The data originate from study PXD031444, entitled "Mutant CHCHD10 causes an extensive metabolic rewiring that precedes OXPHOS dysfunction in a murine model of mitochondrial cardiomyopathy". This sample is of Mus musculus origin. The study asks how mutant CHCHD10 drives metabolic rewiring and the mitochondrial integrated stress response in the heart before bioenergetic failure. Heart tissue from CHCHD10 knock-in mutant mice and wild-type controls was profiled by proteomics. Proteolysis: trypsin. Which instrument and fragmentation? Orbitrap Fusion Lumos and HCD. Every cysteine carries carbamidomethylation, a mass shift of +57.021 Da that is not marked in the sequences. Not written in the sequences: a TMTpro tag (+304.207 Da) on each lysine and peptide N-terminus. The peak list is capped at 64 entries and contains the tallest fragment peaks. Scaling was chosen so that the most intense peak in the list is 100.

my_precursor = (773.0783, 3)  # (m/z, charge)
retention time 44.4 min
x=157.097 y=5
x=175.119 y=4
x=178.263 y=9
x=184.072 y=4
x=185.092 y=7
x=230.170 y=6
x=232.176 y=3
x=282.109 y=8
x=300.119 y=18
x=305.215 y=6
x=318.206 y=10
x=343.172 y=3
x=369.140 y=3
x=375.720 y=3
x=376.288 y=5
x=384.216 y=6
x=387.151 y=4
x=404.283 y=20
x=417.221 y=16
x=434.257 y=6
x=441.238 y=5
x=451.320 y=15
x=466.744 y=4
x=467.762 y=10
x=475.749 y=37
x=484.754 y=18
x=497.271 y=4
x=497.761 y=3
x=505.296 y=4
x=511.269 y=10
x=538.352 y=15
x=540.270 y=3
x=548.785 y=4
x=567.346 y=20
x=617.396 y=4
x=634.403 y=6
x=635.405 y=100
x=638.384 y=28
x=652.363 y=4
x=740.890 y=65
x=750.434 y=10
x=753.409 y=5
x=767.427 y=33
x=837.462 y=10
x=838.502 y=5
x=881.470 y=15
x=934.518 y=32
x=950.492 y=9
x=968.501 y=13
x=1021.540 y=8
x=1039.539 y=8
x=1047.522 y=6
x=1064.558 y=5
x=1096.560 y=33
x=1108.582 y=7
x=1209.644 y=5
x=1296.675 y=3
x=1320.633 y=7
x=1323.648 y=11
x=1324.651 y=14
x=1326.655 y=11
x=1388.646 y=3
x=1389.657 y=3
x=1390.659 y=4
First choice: VYAENSAGLSSPSDPSK
Confidence: 0.99
Other candidates: nothing close
Modified residues: only the fixed ones; Precursor mass error: +1.6 ppm; Explained intensity: 61%; Bond coverage: 16 of 16; Protein: Titin (Ttn, A2ASS6); Residues: 29620-29636; Taxon: Mus musculus; Precursor neutral mass: 2316.213 Da
Explained peaks: 451.320 y1 +K, 538.352 y2 +S, 635.405 y3 +P, 318.206 y3++, 750.434 y4 +D, 375.720 y4++, 837.462 y5 +S, 934.518 y6 +P, 467.762 y6++, 1021.540 y7 +S, 1108.582 y8 +S, 404.283 b1 +V, 567.346 b2 +Y, 638.384 b3 +A, 767.427 b4 +E, 881.470 b5 +N, 968.501 b6 +S, 1039.539 b7 +A, 1096.560 b8 +G, 1209.644 b9 +L, 1296.675 b10 +S, 617.396 y3-H2O, 950.492 b6-H2O, 376.288 a1, 157.097 internal SP-CO, 185.092 internal SP, 282.109 internal PSD-H2O, 300.119 internal PSD, 387.151 internal SPSD, 305.215 cleaved tag